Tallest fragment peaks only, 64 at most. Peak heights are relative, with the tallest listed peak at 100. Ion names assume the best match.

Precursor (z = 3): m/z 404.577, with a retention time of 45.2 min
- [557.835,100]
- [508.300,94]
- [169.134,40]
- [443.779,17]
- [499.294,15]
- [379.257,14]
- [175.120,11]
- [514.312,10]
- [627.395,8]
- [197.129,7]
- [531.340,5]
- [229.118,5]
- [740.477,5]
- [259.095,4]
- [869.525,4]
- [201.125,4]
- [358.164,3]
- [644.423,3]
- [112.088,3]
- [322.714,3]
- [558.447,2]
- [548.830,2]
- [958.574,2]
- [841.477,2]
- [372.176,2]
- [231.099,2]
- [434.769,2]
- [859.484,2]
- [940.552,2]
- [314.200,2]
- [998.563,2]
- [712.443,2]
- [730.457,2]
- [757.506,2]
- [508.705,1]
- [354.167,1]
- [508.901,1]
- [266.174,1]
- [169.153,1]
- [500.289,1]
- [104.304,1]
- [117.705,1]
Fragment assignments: 112.088 (imm. R-NH3) | 169.134 (a2+) | 175.120 (y1+) | 197.129 (b2+) | 201.125 (int. LS) | 229.118 (int. VE) | 231.099 (int. EE-CO) | 259.095 (int. EE) | 266.174 (y4++) | 314.200 (y5-NH3++) | 322.714 (y5++) | 354.167 (int. EEL-H2O) | 358.164 (int. VEE) | 372.176 (int. EEL) | 379.257 (y6++) | 434.769 (y7-H2O++) | 443.779 (y7++) | 499.294 (y8-H2O++) | 508.300 (y8++) | 514.312 (y4-NH3+) | 531.340 (y4+) | 548.830 (y9-H2O++) | 557.835 (y9++) | 627.395 (y5-NH3+) | 644.423 (y5+) | 740.477 (y6-NH3+) | 757.506 (y6+) | 869.525 (y7-NH3+) | 998.563 (y8-NH3+)
Likeliest peptide: PVEELLSLRR
Estimated confidence: near certain
Molecular formula: C53H94N16O16; Theoretical neutral mass: 1210.7034 Da; Intensity explained: 94%; Backbone bonds with an ion: 7 of 9; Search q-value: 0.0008; Protein: Transketolase (SAMN02745219_00565, A0A1M6C1U9); Observed mass: 1210.709 Da; Cleavage: one end was not made by the enzyme

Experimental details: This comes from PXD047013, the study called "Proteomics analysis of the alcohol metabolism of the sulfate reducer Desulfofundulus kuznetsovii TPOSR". Sampled organism(s): Desulfofundulus sp. TPOSR. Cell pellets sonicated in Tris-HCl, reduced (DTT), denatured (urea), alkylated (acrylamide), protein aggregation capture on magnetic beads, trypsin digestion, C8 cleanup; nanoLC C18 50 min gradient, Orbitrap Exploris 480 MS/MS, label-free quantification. Recorded for this sample: strain: TPOSR (DSM 110707); genome: GCF_011393055.1; material: cells; treatment: lactate (20 mM) as electron donor; time: mid-exponential phase. Proteolytic enzyme: trypsin. Data were collected with HCD fragmentation on Orbitrap Exploris 480.